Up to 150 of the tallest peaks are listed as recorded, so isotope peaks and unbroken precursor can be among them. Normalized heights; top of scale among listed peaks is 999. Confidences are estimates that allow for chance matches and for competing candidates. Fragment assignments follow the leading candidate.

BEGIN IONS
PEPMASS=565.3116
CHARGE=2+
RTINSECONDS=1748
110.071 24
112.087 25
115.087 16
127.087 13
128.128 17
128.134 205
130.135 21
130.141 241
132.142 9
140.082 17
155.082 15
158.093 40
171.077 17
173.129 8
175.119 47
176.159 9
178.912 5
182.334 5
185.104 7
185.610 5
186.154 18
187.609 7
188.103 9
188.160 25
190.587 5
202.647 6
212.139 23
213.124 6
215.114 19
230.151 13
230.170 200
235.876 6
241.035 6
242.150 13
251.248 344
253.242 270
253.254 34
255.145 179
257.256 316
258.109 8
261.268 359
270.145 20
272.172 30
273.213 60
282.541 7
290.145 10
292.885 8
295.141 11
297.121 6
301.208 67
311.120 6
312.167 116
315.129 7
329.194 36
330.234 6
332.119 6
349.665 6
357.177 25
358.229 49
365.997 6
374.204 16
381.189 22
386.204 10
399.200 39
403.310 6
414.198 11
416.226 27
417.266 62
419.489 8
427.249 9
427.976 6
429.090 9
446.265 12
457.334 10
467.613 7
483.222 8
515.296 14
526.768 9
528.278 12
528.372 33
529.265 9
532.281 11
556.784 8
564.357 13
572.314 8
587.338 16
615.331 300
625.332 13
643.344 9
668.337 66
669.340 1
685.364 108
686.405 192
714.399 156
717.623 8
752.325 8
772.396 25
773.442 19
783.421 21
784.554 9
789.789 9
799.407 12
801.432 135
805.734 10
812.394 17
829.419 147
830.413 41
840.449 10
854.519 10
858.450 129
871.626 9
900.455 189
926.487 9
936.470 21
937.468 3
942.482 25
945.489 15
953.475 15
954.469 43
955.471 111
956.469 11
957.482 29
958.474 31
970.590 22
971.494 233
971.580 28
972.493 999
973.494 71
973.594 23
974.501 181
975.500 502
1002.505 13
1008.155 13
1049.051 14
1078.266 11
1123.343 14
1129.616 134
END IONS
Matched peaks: y_1 at 175.119 | y_2 at 272.172 | y_3 at 329.194 | y_4 at 416.226 | y_5 at 515.296 | y_6 at 572.314 | y_7 at 685.364 | y_8 at 772.396 | y_9 at 829.419 | b_1 at 301.208 | b_2 at 358.229 | b_5 at 615.331 | b_6 at 714.399 | b_7 at 801.432 | b_8 at 858.450 | y_1-NH3 at 158.093 | y_2-NH3 at 255.145 | y_3-NH3 at 312.167 | y_4-NH3 at 399.200 | y_7-NH3 at 668.337 | y_9-NH3 at 812.394 | b_3-H2O at 427.249 | b_7-H2O at 783.421 | b_8-H2O at 840.449 | a_1 at 273.213 | a_2 at 330.234 | a_3 at 417.266 | a_5 at 587.338 | a_6 at 686.405 | a_7 at 773.442 | parent at 1129.616 | internal GSP(+15.99) at 258.109 | internal P(+15.99)GV at 270.145 | internal GSP(+15.99)G at 315.129 | internal SP(+15.99)GV at 357.177 | internal P(+15.99)GVSG at 414.198 | imm R-NH3 at 112.087 | cleaved tag at 230.170 | tag reporter at 128.128 | tag reporter at 128.134 | tag reporter at 130.135 | tag reporter at 130.141 | y_7-NH3 isotope at 669.340
Putative peptide: (+229.16)-AGSP(+15.99)GVSGPR, probability 75%
Precursor neutral mass: 1128.609 Da

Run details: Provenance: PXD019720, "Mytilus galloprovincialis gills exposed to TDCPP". Taxonomy: Mytilus galloprovincialis. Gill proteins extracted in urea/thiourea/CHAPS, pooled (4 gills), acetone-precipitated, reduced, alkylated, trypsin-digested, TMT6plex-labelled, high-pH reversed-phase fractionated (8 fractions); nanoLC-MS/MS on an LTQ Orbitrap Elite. The sample: run type: fraction series; material: gills; mixed conditions: control, solvent control (acetone) and TDCPP 10 µg/L at 7 and 28 days; extract: high pH reversed-phase peptide fraction; fraction: fraction 5. Cleaved with trypsin. For these measurements the instrument was LTQ Orbitrap Elite.